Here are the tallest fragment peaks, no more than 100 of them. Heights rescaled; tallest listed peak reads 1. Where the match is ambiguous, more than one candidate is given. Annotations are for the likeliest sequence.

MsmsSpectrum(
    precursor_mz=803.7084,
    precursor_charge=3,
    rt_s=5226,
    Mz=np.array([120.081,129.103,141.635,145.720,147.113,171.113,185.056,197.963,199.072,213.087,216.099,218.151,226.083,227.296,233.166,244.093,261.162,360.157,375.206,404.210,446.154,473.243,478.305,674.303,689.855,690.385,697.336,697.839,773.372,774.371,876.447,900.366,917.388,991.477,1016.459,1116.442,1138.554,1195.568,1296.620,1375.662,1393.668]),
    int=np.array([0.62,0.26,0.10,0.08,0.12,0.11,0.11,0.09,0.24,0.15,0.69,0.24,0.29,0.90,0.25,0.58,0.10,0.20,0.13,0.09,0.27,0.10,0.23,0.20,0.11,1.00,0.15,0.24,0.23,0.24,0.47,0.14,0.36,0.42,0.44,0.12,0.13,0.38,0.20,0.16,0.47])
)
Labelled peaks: 690.385 -> y6; 216.099 -> a2; 120.081 -> imm F; 244.093 -> b2; 876.447 -> y8; 1393.668 -> y13; 1016.459 -> b9; 991.477 -> y9; 1195.568 -> y11; 917.388 -> b8; 226.083 -> b2-18; 446.154 -> b4; 129.103 -> y1-18; 233.166 -> internal FL-28; 218.151 -> y2; 697.839 -> y13^2+ 13C; 478.305 -> y4; 360.157 -> internal PDF; 1296.620 -> y12; 1375.662 -> y13-18; 697.336 -> y13^2+; 213.087 -> internal PD; 900.366 -> b8-17; 1138.554 -> y10; 147.113 -> y1; 261.162 -> internal FL; 473.243 -> internal PDFL
Interpretation: NESDIDKDVPTGFDGEPDFLAK
Match confidence: 0.99
PTMs: none | Molecular formula: C105H157N25O40 | Monoisotopic mass: 2408.1020 Da | Cleavages seen: 13 of 21 | Neutral mass: 2408.103 Da | Residues whose order the peaks leave open: N1-E2, S3-D4, I5-D8, G15-E16, P17-D18, F19-L20

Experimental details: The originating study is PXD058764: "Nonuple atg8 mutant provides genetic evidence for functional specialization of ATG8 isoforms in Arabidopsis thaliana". The sample is from Arabidopsis thaliana. Sample conditions: strain: Col-0; material: seedlings, 7-day-old; extract: streptavidin pull-down of biotinylated proteins, on-bead trypsin digest. Enzyme used for proteolysis: trypsin. MS2 spectra: HCD, acquired on Orbitrap Exploris 480.